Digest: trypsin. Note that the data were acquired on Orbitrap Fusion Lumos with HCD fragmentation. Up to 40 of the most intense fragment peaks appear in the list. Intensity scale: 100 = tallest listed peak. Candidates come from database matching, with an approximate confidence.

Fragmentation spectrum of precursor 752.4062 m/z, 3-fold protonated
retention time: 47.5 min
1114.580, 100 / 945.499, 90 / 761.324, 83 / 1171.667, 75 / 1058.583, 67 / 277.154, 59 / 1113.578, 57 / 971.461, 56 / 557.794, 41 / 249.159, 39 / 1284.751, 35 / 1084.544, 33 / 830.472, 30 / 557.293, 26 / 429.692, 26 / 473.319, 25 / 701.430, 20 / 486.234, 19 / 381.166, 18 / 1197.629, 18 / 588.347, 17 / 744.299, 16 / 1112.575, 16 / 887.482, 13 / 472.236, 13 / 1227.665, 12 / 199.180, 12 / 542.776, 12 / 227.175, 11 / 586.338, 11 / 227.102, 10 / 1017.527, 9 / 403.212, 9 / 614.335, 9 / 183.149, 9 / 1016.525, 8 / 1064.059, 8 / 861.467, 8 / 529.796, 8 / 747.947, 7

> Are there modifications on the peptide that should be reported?
Yes. On the peptide: carbamidomethylation on C2.

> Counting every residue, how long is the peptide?
Number of residues: 19.

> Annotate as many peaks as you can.
473.319	y4
588.347	y5 +D
701.430	y6 +I
830.472	y7 +E
945.499	y8 +D
1058.583	y9 +I
529.796	y9²⁺
1171.667	y10 +L
586.338	y10²⁺
1284.751	y11 +I
747.947	y13²⁺ +PL
1064.059	y18²⁺
761.324	b6
381.166	b6²⁺
429.692	b7²⁺ +P
971.461	b8 +L
486.234	b8²⁺
1084.544	b9 +I
542.776	b9²⁺
1197.629	b10 +L
744.299	b6-NH3
199.180	LI-CO internal
227.175	LI internal

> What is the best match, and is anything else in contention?
KC(+57.02)QTENPLILIDEIDKLGR [99%]

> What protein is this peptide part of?
Lon protease homolog, mitochondrial (PIM1, G0S8D7, Chaetomium thermophilum), residues 662 to 680.

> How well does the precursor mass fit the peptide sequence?
Calculated m/z: 752.4070; error: -1.0 ppm.

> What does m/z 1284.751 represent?
The signal at m/z 1284.751 corresponds to y11, namely the last 11 residues (ILIDEIDKLGR), charge 1+.

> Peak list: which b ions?
b6, b7, b8, b9 and b10.